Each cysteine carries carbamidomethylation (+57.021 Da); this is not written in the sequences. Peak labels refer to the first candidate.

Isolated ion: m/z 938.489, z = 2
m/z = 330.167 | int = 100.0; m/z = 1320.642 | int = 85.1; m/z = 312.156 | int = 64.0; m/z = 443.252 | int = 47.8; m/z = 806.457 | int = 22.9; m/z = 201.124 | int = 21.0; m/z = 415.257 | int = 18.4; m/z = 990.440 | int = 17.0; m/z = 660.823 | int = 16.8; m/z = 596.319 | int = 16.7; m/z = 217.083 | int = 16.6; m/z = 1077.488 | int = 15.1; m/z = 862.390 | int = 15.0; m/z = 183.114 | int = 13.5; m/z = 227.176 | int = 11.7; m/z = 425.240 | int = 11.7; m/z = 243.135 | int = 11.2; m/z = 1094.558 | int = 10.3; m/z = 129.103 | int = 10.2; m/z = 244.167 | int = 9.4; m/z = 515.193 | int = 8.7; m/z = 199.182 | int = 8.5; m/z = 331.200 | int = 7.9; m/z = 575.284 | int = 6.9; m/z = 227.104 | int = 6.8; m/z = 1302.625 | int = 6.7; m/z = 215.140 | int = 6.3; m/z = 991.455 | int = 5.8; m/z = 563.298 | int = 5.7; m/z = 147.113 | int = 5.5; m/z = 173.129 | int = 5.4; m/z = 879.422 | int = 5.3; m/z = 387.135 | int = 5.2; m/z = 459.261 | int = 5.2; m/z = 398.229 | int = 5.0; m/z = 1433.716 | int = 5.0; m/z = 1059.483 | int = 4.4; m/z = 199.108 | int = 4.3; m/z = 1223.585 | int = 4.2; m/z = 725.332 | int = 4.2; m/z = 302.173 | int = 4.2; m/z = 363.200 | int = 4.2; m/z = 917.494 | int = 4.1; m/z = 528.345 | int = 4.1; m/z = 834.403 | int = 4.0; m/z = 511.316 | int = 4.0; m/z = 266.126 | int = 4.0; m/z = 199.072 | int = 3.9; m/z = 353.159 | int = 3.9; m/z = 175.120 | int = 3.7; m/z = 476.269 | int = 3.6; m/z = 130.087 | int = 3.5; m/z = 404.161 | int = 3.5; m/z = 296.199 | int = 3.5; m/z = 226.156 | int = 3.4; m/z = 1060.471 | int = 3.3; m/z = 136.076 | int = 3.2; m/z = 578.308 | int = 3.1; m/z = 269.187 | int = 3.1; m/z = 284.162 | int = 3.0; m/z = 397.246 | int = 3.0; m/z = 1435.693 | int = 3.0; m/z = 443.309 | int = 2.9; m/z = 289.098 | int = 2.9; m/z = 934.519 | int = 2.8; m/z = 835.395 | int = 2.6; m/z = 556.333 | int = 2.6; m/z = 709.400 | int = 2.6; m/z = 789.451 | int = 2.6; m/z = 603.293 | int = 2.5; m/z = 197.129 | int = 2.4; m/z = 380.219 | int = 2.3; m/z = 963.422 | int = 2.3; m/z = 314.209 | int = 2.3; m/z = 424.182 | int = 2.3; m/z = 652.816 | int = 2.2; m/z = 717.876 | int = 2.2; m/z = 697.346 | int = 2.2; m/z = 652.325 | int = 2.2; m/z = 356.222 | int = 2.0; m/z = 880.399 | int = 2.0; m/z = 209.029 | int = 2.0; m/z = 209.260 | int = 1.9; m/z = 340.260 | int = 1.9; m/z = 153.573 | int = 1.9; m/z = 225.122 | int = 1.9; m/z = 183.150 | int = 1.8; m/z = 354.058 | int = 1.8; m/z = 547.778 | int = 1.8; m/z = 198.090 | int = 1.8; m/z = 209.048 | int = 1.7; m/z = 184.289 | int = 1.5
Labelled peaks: y(1)-H2O 129.103; y(1)-NH3 130.087; y(1) 147.113; a(2) 173.129; b(2)-H2O 183.114; internal-SE-H2O 199.072; internal-PE-CO 199.108; internal-LI-CO 199.182; b(2) 201.124; internal-EL-CO 215.140; internal-SE 217.083; internal-EL-H2O 225.122; y(2)-H2O 226.156; internal-PE 227.104; internal-LI 227.176; internal-EL 243.135; y(2) 244.167; internal-HQ 266.126; internal-CQ 289.098; a(3) 302.173; b(3)-H2O 312.156; b(3) 330.167; y(3) 331.200; internal-HQS 353.159; internal-ELI 356.222; internal-PEC 387.135; a(4) 415.257; b(4)-H2O 425.240; b(4) 443.252; y(4) 459.261; internal-PECQ 515.193; a(5) 528.345; y(9)++ 547.778; b(5) 556.333; internal-PIHQS 563.298; y(5)-H2O 578.308; y(5) 596.319; y(10)-H2O++ 603.293; y(11)++ 660.823; y(6) 709.400; internal-PECQPI 725.332; y(7) 806.457; y(8)-NH3 917.494; y(8) 934.519; y(9) 1094.558; y(10) 1223.585; y(11)-H2O 1302.625; y(11) 1320.642; y(12) 1433.716
Potential peptides:
1) ISELIPECQPIHQSPK, 99%
PTMs: only the fixed ones
Theoretical neutral mass: 1874.9560 Da
Share of listed intensity explained: 79%
Bonds covered: 14 of 15
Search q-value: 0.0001
Neutral mass: 1874.963 Da

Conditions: Species in the dataset: Candidatus Kuenenia stuttgartensis and Candidatus Brocadia sapporoensis. Protein digestion was performed with trypsin. Measured on Q Exactive (HCD).